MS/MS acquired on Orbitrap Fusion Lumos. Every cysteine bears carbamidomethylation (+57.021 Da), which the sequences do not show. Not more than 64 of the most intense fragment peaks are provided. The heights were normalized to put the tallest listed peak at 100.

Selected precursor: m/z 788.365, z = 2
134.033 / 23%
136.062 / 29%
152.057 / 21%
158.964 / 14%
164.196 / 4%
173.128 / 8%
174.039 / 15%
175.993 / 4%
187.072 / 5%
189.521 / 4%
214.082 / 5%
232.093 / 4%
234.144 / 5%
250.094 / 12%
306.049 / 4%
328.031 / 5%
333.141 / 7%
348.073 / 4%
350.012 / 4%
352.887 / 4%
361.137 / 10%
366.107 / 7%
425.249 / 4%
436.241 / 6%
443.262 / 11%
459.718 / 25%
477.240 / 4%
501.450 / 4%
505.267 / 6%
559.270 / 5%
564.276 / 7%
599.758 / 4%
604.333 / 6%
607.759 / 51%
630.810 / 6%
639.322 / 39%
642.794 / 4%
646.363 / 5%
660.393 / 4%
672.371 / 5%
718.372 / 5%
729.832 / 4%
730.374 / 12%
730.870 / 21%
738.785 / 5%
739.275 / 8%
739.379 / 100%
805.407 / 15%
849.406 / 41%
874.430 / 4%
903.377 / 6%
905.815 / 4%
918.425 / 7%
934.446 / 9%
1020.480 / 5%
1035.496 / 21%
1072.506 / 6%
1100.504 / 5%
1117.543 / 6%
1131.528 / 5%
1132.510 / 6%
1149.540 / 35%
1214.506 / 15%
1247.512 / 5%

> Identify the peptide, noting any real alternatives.
SLKNTESNVS[+79.9663]TTSK (confidence 0.90)

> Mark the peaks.
p-H3PO4++ 739.379, y12-H3PO4++ 639.322, y11-H3PO4+ 1149.540, y10-H3PO4+ 1035.496, y8-H3PO4+ 805.407, b4+ 443.262, y9-H3PO4+ 934.446, a2+ 173.128, y6-H3PO4+ 604.333, y4+ 436.241, y8+ 903.377, y5-H3PO4+ 505.267, y2+ 234.144, y11+ 1247.512, y7-H3PO4+ 718.372, b4-H2O+ 425.249, b8+ 874.430

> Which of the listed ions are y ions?
y2, y4, y8 and y11.

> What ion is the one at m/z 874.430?
That's b8+ at m/z 874.430, in other words the first 8 residues (SLKNTESN), charge 1+.

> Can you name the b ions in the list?
b4 and b8.